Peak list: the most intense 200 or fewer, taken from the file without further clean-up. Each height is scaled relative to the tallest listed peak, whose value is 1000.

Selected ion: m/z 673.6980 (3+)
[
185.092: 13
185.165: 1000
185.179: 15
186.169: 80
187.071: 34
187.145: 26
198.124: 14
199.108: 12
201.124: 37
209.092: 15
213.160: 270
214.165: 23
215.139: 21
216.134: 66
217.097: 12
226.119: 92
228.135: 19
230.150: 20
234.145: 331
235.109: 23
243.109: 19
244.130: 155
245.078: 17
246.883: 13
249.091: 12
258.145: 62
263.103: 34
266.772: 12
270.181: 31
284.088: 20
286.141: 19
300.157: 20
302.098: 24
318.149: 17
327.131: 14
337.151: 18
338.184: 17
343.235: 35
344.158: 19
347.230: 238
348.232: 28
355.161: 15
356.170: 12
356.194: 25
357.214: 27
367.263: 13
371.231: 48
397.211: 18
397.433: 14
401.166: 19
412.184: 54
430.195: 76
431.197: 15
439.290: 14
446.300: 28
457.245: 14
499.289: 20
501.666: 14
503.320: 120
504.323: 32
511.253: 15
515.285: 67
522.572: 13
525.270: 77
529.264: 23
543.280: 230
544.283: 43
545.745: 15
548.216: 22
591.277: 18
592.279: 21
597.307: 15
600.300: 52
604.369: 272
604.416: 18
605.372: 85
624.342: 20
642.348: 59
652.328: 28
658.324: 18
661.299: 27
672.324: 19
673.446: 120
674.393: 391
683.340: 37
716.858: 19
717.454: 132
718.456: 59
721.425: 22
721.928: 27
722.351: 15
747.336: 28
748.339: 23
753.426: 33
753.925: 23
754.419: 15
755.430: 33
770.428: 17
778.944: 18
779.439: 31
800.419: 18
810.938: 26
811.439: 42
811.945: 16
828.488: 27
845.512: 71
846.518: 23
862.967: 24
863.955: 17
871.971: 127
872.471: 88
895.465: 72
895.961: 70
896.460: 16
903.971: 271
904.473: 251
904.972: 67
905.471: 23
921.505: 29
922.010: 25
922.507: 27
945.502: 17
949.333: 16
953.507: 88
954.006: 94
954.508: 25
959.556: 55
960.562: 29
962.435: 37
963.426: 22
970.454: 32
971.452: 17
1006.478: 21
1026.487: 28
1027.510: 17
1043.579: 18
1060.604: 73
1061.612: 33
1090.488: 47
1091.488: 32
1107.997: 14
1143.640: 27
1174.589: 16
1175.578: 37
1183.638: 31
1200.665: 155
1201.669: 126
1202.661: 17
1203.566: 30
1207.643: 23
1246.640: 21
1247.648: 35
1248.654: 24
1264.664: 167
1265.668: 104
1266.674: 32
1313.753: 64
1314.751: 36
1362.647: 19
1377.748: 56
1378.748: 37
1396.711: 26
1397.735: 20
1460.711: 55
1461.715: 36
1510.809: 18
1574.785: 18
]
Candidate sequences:
1) IVGEDKIGM[+15.9949]TNQITGVISK, high
Monoisotopic mass: 2018.0718 Da; Precursor error: +0.2 ppm; Matched intensity: 70%; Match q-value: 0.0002; Protein match: GTP pyrophosphokinase (relA, Q8KC80); Residues: 661-679; Precursor neutral mass: 2018.072 Da; Residues the ladder does not order: S18-K19
Peak identities:
234.145  y2
347.230  y3
446.300  y4
503.320  y5
604.369  y6
717.454  y7
845.512  y8
959.556  y9
1060.604  y10
1207.643  y11
1264.664  y12
1377.748  y13
753.426  y14++
810.938  y15++
903.971  y17++
953.507  y18++
213.160  b2
270.181  b3
642.348  b6
755.430  b7
1174.589  b11
216.134  y2-H2O
215.139  y4-NH3++
828.488  y8-NH3
1043.579  y10-NH3
1143.640  y11-CH4SO
1200.665  y12-CH4SO
1246.640  y12-H2O
1313.753  y13-CH4SO
721.425  y14-CH4SO++
778.944  y15-CH4SO++
871.971  y17-CH4SO++
895.465  y17-NH3++
921.505  y18-CH4SO++
624.342  b6-H2O
185.165  a2
187.071  internal-GE
201.124  internal-IS
243.109  internal-NQ
244.130  internal-DK
245.078  internal-ED
249.091  internal-M[+15.9949]T
258.145  internal-TGV
284.088  internal-GED-H2O
286.141  internal-VGE
302.098  internal-GED
318.149  internal-IGM[+15.9949]
344.158  internal-TNQ
356.194  internal-NQI
357.214  internal-DKI
371.231  internal-ITGV
401.166  internal-VGED
430.195  internal-GEDK
457.245  internal-TNQI
186.169  a2 iso1
214.165  b2 iso1
348.232  y3 iso1
431.197  internal-GEDK iso1
504.323  y5 iso1
605.372  y6 iso1
718.456  y7 iso1
721.928  y14-CH4SO++ iso1
753.925  y14++ iso1
779.439  y15-CH4SO++ iso1
811.439  y15++ iso1
811.945  y15++ iso2
846.518  y8 iso1
872.471  y17-CH4SO++ iso1
895.961  y17-NH3++ iso1
896.460  y17-NH3++ iso2
904.473  y17++ iso1
904.972  y17++ iso2
905.471  y17++ iso3
922.010  y18-CH4SO++ iso1
922.507  y18-CH4SO++ iso2
954.006  y18++ iso1
954.508  y18++ iso2
960.562  y9 iso1
1061.612  y10 iso1
1201.669  y12-CH4SO iso1
1265.668  y12 iso1
1266.674  y12 iso2
1314.751  y13-CH4SO iso1
1378.748  y13 iso1

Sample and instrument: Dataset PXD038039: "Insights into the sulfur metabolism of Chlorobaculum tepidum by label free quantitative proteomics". Biological source: Chlorobaculum tepidum TLS. The sample: material: extracellular sulfur globules; time: 40 hours post incubation. The proteins underwent trypsin digestion. Fragmentation technique: HCD.